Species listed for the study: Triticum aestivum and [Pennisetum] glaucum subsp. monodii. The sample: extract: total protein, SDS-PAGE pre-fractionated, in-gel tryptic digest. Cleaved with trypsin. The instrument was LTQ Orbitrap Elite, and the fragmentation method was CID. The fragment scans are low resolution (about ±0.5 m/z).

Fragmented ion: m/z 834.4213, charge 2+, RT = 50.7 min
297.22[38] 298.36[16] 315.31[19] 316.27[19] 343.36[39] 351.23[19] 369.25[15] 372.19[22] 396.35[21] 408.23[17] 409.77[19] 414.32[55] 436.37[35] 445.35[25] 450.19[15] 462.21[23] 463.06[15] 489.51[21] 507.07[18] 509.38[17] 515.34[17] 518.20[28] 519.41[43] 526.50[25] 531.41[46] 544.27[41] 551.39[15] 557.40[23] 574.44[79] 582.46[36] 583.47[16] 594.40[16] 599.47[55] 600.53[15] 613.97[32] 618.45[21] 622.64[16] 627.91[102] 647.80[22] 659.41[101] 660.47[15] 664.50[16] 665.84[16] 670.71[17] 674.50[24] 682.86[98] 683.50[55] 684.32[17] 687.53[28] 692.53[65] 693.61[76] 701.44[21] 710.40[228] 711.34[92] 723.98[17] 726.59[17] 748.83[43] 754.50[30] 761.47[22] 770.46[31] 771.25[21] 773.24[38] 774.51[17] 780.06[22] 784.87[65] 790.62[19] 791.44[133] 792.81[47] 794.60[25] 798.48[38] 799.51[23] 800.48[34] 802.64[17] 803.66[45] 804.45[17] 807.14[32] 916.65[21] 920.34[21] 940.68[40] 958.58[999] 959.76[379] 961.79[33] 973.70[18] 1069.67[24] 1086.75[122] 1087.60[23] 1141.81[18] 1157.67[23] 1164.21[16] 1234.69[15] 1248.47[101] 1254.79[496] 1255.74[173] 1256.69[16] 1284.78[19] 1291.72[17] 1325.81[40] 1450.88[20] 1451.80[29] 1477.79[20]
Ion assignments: [(343.36, "y3"), (582.46, "b6"), (583.47, "b6 isotope"), (627.91, "y13²⁺"), (659.41, "y7"), (660.47, "y7 isotope"), (682.86, "y14-H2O²⁺"), (710.40, "b7"), (711.34, "b7 isotope"), (958.58, "y10"), (959.76, "y10 isotope"), (1069.67, "y11-NH3"), (1086.75, "y11"), (1087.60, "y11 isotope"), (1157.67, "y12"), (1254.79, "y13"), (1255.74, "y13 isotope"), (1325.81, "b14")]
Proposed peptide: VGEQPAQPTTGSTAPAR
How sure: confident, 99%
Lower-ranked matches: none found
Modified residues: none; Molecular formula: C69H114N22O26; Calculated monoisotopic mass: 1666.8275 Da; Mass error: +0.4 ppm; Explained intensity: 55%; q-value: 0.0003; Stretches of unproven order: V1-Q4, P8-T10, G11-A14, P15-R17